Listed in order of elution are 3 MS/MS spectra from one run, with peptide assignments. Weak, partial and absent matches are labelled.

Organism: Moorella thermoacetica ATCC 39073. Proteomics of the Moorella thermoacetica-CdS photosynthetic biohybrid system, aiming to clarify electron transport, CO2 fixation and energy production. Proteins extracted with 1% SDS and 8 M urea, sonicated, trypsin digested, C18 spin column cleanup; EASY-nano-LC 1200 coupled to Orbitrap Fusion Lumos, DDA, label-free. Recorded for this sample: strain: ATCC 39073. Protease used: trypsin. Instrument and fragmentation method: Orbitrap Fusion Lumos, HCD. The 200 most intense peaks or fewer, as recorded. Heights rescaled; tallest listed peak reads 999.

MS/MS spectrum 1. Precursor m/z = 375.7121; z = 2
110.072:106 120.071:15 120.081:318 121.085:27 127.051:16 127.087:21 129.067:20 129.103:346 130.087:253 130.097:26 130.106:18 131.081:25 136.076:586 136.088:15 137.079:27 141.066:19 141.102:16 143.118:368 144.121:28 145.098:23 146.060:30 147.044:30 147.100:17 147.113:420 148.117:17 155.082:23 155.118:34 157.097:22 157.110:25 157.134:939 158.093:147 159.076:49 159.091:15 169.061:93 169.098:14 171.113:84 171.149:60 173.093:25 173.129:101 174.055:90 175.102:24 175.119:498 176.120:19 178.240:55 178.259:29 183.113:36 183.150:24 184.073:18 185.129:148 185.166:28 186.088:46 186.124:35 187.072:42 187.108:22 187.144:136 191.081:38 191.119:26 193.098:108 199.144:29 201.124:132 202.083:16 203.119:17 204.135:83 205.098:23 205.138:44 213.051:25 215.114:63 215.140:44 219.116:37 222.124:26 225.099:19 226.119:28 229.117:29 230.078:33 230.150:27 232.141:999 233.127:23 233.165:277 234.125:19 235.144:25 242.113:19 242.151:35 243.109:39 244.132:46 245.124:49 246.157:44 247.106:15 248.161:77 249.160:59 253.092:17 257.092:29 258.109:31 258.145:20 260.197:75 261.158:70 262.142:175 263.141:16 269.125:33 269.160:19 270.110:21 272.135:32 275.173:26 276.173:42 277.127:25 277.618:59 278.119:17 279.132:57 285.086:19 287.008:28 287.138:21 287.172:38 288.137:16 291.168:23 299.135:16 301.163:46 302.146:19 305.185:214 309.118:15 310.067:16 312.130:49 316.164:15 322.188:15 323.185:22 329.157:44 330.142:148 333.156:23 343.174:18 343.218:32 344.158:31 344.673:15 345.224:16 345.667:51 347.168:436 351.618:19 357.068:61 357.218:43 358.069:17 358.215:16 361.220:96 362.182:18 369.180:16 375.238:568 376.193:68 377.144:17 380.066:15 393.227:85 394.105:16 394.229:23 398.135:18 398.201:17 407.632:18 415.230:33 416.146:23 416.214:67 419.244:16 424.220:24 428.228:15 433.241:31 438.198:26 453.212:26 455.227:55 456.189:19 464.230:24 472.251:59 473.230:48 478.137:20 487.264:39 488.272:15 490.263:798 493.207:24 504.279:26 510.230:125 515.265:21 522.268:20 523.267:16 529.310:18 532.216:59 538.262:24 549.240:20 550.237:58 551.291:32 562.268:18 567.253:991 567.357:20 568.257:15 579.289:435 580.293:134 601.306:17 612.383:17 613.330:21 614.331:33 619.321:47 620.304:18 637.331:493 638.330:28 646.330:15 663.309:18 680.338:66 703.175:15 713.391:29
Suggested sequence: LFGQGTK, probability 0.99
Cleavages seen: 6 of 6; Precursor neutral mass: 749.410 Da; Order not shown by the fragments: none
Matched peaks: immonium F (120.081) | immonium F isotope (121.085) | y1-H2O (129.103) | y1-NH3 (130.087) | y1-H2O isotope (130.106) | y1 (147.113) | y1 isotope (148.117) | y2-H2O (230.150) | a2 (233.165) | internal GQG (243.109) | y2 (248.161) | b2 (261.158) | y3-H2O (287.172) | y3 (305.185) | internal FGQ (333.156) | internal GQGT (344.158) | y4-H2O (415.230) | y4-NH3 (416.214) | b4-H2O (428.228) | y4 (433.241) | y5-H2O (472.251) | y5 (490.263) | y6-H2O (619.321) | y6-NH3 (620.304) | y6 (637.331) | y6 isotope (638.330)

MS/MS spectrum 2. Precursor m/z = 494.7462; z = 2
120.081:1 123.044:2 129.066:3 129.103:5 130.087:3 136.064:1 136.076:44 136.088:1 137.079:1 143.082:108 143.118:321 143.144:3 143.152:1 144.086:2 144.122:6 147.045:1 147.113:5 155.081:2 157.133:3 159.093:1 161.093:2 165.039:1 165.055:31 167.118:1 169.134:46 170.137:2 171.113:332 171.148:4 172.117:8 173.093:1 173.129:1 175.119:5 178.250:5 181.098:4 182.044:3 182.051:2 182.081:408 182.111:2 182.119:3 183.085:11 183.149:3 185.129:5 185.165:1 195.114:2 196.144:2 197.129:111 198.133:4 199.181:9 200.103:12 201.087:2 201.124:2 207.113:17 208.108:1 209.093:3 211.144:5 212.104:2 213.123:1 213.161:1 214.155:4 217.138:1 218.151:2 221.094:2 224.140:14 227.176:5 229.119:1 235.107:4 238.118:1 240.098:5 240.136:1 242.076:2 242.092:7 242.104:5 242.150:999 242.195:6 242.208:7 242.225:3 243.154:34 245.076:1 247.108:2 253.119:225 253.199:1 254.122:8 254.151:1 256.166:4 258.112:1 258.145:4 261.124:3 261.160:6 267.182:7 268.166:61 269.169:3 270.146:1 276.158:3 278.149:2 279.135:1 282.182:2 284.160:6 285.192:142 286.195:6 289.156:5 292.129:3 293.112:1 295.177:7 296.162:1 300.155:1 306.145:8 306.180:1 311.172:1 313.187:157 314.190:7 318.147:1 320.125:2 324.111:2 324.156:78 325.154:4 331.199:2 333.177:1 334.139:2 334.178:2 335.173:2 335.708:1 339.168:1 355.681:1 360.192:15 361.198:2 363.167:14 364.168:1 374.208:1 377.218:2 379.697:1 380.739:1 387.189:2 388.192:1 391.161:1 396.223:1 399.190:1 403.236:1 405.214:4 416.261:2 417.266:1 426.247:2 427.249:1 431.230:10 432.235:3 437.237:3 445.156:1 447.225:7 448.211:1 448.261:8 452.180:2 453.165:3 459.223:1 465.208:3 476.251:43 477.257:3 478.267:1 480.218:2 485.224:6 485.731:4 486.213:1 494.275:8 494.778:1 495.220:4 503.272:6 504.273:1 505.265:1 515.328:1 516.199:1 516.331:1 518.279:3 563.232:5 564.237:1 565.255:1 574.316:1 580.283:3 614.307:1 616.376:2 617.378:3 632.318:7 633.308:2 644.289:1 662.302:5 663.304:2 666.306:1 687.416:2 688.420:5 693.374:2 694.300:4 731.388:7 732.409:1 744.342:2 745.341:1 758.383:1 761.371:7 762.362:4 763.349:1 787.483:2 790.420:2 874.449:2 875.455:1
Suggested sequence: EQVEAAWR, probability 0.30; else anything else, probability 0.70
Precursor neutral mass: 987.478 Da
Matched peaks: immonium W (159.093) | y1 (175.119) | b2-H2O (240.098) | b2 (258.112) | b3-H2O (339.168) | b4 (486.213) | y4 (503.272) | y4 isotope (504.273) | y5-H2O (614.307) | y5 (632.318) | y6 (731.388)
Probably co-isolated: ILVVDDDAK, charge 2, m/z 494.27; its peaks: y1 (147.113) | y2 (218.151) | b2 (227.176) | y3 (333.177) | y5 (563.232) | y6 (662.302) | y7 (761.371) | y8 (874.449)

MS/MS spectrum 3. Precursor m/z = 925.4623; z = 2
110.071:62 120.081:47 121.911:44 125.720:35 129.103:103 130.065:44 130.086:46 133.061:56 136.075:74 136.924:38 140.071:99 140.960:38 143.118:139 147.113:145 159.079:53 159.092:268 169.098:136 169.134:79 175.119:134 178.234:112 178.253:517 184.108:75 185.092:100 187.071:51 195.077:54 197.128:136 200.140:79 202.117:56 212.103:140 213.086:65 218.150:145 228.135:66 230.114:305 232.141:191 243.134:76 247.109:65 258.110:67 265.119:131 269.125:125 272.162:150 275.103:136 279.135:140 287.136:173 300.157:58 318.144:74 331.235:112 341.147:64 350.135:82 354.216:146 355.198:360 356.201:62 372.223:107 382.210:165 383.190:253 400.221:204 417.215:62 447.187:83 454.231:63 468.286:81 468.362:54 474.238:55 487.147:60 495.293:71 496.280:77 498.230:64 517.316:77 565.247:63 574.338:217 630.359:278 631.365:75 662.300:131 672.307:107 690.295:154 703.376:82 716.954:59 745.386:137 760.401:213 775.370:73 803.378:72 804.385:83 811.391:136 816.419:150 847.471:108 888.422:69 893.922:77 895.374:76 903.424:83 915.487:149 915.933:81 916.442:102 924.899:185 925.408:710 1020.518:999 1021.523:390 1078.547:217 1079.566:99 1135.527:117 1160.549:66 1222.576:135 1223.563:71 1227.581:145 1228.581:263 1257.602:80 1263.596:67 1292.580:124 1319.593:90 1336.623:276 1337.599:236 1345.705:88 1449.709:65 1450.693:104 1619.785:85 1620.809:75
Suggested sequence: not identified
Precursor neutral mass: 1848.910 Da